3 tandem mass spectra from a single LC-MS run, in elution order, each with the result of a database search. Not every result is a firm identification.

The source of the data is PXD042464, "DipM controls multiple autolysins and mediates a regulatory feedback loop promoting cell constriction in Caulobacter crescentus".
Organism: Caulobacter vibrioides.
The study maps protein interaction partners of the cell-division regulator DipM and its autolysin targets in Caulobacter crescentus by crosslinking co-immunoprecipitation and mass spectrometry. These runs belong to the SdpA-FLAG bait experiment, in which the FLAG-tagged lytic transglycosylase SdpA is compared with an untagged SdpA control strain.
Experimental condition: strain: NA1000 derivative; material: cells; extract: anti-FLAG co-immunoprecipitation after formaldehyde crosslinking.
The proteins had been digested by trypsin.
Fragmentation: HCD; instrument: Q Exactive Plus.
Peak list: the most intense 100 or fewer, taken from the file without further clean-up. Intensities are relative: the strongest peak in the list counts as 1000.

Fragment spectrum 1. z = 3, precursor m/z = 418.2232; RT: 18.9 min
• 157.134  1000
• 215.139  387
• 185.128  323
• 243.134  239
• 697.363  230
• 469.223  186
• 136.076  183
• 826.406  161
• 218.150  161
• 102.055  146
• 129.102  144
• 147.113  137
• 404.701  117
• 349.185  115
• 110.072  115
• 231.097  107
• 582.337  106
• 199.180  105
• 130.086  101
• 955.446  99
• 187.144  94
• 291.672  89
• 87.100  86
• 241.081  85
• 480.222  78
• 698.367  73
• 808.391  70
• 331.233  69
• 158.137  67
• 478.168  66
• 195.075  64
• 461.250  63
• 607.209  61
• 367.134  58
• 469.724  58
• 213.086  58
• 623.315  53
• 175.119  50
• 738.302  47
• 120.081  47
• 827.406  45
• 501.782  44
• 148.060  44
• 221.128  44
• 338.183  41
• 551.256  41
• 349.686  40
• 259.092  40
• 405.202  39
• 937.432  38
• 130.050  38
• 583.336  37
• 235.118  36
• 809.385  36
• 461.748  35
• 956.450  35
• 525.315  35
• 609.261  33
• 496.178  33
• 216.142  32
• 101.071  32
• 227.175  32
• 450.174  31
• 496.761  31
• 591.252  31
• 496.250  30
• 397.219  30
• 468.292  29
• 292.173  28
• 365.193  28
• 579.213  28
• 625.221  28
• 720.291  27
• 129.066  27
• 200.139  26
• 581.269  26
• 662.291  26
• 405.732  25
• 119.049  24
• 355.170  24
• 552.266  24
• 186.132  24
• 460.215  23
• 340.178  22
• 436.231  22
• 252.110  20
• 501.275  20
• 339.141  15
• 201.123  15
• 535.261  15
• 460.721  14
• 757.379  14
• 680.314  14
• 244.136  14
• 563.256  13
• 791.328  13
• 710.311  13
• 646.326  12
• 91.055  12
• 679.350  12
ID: ALIEEN[Deamidated]GGHIAK [0.99]
Chemical formula: C54H89N15O19
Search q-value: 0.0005
Precursor neutral mass: 1251.648 Da
Peak labels:
- a2, 157.134
- int IE-28, 215.139
- b2, 185.128
- int IE, 243.134
- y7, 697.363
- y9-18^2+, 469.223
- y8, 826.406
- y2, 218.150
- E immonium, 102.055
- y1-18, 129.102
- y1, 147.113
- y8-18^2+, 404.701
- y7^2+, 349.185
- H immonium, 110.072
- int EE-28, 231.097
- y6, 582.337
- int LI-28, 199.180
- y1-17, 130.086
- y9, 955.446
- y6^2+, 291.672
- int EE-18, 241.081
- y7 M+1, 698.367
- y8-18, 808.391
- y3, 331.233
- a2 M+1, 158.137
- int N[Deamidated]GGH, 367.134
- y9-18^2+ M+1, 469.724
- y8 M+1, 827.406
- y7^2+ M+1, 349.686
- int EE, 259.092
- y8-18^2+ M+1, 405.202
- y9-18, 937.432
- y6 M+1, 583.336
- y9 M+1, 956.450
- y5, 525.315
- int IE-28 M+1, 216.142
- int LI, 227.175
- y4, 468.292
- y6^2+ M+1, 292.173
- int GGHI, 365.193
- y2-18, 200.139
- b2 M+1, 186.132
- int GGH, 252.110
- y2-17, 201.123
- int IE M+1, 244.136

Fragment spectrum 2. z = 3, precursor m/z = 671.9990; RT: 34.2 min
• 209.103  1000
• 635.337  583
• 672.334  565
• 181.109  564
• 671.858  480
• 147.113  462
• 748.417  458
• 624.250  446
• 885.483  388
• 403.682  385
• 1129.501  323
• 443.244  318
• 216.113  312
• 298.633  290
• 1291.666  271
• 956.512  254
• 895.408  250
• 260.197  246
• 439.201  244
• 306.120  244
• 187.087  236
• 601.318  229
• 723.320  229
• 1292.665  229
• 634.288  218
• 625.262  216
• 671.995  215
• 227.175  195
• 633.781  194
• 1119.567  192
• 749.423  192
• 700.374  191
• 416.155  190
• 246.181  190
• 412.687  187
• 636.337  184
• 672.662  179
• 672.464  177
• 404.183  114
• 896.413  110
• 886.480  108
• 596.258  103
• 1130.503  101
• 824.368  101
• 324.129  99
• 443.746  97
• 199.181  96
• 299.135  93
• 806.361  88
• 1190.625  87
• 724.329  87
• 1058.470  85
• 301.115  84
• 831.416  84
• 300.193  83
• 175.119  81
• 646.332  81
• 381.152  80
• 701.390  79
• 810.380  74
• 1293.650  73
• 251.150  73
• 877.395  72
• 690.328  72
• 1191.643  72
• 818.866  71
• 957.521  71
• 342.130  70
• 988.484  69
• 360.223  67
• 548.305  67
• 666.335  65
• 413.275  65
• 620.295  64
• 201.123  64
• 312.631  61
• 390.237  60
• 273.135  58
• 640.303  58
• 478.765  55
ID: HAD[Carbamidomethyl]GWVTAYAHLSSTNVK [0.35]
Precursor neutral mass: 2012.975 Da
Peak labels:
- b2, 209.103
- y6, 635.337
- a2, 181.109
- y1, 147.113
- y7, 748.417
- b5, 624.250
- y8, 885.483
- b7-18^2+, 403.682
- b10, 1129.501
- y8^2+, 443.244
- y12, 1291.666
- y9, 956.512
- b8, 895.408
- b8-18^2+, 439.201
- b6, 723.320
- y12 M+1, 1292.665
- b11^2+ M+1, 634.288
- p^3+, 671.995
- b11^2+, 633.781
- y10, 1119.567
- y7 M+1, 749.423
- int D[Carbamidomethyl]GW, 416.155
- y2, 246.181
- b7^2+, 412.687
- y6 M+1, 636.337
- b7-18^2+ M+1, 404.183
- b8 M+1, 896.413
- y8 M+1, 886.480
- a5, 596.258
- b10 M+1, 1130.503
- b7, 824.368
- y8^2+ M+1, 443.746
- b7-18, 806.361
- y11, 1190.625
- b6 M+1, 724.329
- b9, 1058.470
- int AD[Carbamidomethyl]G, 301.115
- y12^2+, 646.332
- b3, 381.152
- int HL, 251.150
- b8-18, 877.395
- b12^2+, 690.328
- y9 M+1, 957.521
- y3, 360.223
- y5, 548.305
- int VT, 201.123
- b5^2+, 312.631
- y9^2+, 478.765

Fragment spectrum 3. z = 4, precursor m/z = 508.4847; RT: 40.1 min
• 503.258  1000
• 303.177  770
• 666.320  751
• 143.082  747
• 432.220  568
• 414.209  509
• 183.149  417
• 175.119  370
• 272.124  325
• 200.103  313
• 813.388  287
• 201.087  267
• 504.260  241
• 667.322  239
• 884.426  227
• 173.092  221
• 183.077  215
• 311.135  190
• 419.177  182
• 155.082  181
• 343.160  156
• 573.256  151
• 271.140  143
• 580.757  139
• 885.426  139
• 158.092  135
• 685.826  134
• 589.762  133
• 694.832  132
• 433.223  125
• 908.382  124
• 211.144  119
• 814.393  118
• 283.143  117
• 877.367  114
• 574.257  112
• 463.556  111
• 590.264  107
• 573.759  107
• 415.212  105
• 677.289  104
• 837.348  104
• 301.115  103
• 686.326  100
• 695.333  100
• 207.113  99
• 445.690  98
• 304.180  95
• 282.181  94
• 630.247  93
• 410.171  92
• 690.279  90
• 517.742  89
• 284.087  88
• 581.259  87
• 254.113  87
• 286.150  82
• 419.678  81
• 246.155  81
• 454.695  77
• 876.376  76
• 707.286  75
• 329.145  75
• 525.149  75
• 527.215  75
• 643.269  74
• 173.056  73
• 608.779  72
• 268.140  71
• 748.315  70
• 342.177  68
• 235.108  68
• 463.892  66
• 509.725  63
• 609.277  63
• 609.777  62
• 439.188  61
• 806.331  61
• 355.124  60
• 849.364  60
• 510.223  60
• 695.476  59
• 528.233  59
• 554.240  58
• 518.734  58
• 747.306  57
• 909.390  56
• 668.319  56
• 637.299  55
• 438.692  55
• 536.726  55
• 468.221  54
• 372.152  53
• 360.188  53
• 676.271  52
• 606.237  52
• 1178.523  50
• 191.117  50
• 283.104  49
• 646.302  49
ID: AAEAQGDPIAAQAFYAEGAR with an aluminium ion in place of three protons (+23.958 Da); the site is not settled [0.90]
Precursor neutral mass: 2029.910 Da
Peak labels:
- y3, 303.177
- b2, 143.082
- y1, 175.119
- b3, 272.124
- int EAQ-18, 311.135
- y7^2+, 419.177
- b4, 343.160
- int AAQ, 271.140
- y11-18^2+, 580.757
- y1-17, 158.092
- y13-18^2+, 685.826
- y11^2+, 589.762
- y13^2+, 694.832
- y8, 908.382
- y11^2+ M+1, 590.264
- y7, 837.348
- int QGD, 301.115
- y13-18^2+ M+1, 686.326
- y13^2+ M+1, 695.333
- y8-18^2+, 445.690
- y3 M+1, 304.180
- int PIA, 282.181
- y7-18^2+, 410.171
- y6, 690.279
- y11-18^2+ M+1, 581.259
- b3-18, 254.113
- y3-17, 286.150
- y7^2+ M+1, 419.678
- y2, 246.155
- y8^2+, 454.695
- int EAQ, 329.145
- y5, 527.215
- b7, 643.269
- int AAQA, 342.177
- y10^2+, 554.240
- y8 M+1, 909.390
- y12-18^2+, 637.299
- int AQGD, 372.152
- y11, 1178.523
- y12^2+, 646.302